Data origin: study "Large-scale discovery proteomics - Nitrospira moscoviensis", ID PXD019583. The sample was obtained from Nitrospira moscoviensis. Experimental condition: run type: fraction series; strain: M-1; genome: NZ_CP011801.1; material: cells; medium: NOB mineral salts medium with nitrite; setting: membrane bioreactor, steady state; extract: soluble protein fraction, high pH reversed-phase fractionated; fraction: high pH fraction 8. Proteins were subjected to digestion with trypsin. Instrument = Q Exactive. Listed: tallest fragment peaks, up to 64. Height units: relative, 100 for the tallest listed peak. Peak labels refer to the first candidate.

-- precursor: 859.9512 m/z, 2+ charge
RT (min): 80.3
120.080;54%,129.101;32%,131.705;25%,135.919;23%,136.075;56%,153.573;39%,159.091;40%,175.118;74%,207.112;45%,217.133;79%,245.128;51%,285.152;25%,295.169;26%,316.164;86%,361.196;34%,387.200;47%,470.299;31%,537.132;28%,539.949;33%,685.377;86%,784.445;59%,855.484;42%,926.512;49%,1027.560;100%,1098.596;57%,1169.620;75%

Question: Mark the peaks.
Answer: y1 +R 175.118, y5 685.377, y6 +V 784.445, y7 +A 855.484, y8 +A 926.512, y9 +T 1027.560, y10 +A 1098.596, y11 +A 1169.620, a2 207.112, int FP-CO 217.133, int FP 245.128, int PFA 316.164, int PFAA 387.200, imm F 120.080, imm Y 136.075

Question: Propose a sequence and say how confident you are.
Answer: {"SFPFAAATAAVPYLHR": "confident, 99%"}